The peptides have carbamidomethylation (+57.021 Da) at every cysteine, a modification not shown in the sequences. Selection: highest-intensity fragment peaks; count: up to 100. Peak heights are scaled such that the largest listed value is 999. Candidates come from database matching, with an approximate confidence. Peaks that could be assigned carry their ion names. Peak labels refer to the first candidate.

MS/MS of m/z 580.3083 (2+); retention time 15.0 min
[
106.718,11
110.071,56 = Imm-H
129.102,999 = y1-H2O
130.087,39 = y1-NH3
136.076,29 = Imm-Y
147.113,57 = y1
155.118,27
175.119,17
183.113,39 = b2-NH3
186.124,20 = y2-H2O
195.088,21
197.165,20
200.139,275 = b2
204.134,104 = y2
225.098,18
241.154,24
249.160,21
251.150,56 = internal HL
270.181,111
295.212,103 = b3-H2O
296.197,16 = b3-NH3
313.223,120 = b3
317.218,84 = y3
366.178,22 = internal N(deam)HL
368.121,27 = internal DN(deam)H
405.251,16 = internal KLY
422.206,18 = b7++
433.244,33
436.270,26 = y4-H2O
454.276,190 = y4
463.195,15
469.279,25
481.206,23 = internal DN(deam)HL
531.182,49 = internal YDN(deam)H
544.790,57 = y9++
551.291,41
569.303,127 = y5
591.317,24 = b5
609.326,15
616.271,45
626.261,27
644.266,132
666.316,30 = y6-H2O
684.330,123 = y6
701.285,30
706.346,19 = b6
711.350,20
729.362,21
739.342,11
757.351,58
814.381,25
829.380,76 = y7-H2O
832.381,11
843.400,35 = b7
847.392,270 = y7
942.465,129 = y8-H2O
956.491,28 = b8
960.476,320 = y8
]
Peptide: AKLYDN(deam)HLGK - firm
Calculated mass: 1158.6033 Da; Error: -1.1 ppm; Bonds covered: 9 of 9; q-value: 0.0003; Organism: Homo sapiens; Neutral mass: 1158.602 Da

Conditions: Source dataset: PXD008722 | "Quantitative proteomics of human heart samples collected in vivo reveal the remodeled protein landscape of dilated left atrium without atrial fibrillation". Sample origin: Homo sapiens. The sample: material: right atrium biopsy; clinical group: mitral valve regurgitation; fraction: 2. The proteins had been digested by trypsin. Mass spectrometer Q Exactive, fragmentation HCD.